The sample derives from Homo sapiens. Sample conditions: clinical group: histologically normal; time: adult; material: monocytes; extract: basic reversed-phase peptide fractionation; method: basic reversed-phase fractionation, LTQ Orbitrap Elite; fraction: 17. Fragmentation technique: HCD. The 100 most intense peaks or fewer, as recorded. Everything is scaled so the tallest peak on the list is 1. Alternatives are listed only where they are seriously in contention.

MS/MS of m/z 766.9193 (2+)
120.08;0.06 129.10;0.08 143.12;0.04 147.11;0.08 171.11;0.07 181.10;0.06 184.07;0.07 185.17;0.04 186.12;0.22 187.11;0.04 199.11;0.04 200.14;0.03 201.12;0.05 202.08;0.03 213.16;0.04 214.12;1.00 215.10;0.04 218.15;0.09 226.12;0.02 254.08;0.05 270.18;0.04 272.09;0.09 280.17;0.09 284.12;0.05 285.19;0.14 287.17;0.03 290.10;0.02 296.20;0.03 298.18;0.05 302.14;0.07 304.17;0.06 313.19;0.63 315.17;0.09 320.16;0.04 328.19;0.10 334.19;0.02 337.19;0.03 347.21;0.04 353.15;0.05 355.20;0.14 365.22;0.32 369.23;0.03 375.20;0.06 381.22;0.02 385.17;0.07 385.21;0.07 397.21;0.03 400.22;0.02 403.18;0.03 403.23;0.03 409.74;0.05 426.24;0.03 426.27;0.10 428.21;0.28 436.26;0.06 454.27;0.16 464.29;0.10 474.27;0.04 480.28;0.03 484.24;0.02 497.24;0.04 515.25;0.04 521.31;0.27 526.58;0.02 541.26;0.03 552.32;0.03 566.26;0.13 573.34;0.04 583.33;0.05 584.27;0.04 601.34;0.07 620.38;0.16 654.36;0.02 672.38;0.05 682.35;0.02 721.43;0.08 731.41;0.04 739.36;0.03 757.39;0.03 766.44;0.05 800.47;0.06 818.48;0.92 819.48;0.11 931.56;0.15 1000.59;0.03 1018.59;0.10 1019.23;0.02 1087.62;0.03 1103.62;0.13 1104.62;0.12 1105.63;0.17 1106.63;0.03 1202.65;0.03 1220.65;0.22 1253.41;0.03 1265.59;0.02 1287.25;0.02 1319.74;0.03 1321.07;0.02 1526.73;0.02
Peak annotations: immonium F at 120.08, y1-H2O at 129.10, y1 at 147.11, int. PT-CO at 171.11, int. PT-H2O at 181.10, int. LV-CO at 185.17, a2 at 186.12, int. VD-CO at 187.11, int. PT at 199.11, y2-H2O at 200.14, y2-NH3 at 201.12, int. LV at 213.16, b2 at 214.12, int. VD at 215.10, y2 at 218.15, int. DSS-H2O at 272.09, int. SLP-H2O at 280.17, int. VDS-H2O at 284.12, a3 at 285.19, int. DSS at 290.10, int. SLP at 298.18, int. VDS at 302.14, int. GVF at 304.17, b3 at 313.19, int. LVD at 328.19, y3-H2O at 347.21, int. PTVG at 355.20, y3 at 365.22, int. GVFA at 375.20, int. SSLP at 385.21, a4 at 400.22, int. DSSL at 403.18, int. VGVF at 403.23, y8²⁺ at 409.74, b4 at 428.21, int. PTVGV at 454.27, y4 at 464.29, b5-H2O at 497.24, b5 at 515.25, y5 at 521.31, b6-H2O at 584.27, int. PTVGVF at 601.34, y6 at 620.38, y7 at 721.43, y8-H2O at 800.47, y8 at 818.48, y8 13C at 819.48, y9 at 931.56, y10 at 1018.59, y11-H2O at 1087.62, y11 at 1105.63, y11 13C at 1106.63, y12-H2O at 1202.65, y12 at 1220.65
Match: [+43.0058]-GLVDSSLPTVGVFAK [almost certain]
Modified residues: carbamylation on the N-terminus
Formula: C69H113N17O22
Monoisotopic mass: 1531.8246 Da
Share of listed intensity explained: 78%
Bond coverage: 13 of 14
Source protein: Apoptosis-inducing factor 1, mitochondrial (AIFM1, O95831)
Protein's organism: Homo sapiens
Precursor neutral mass: 1531.824 Da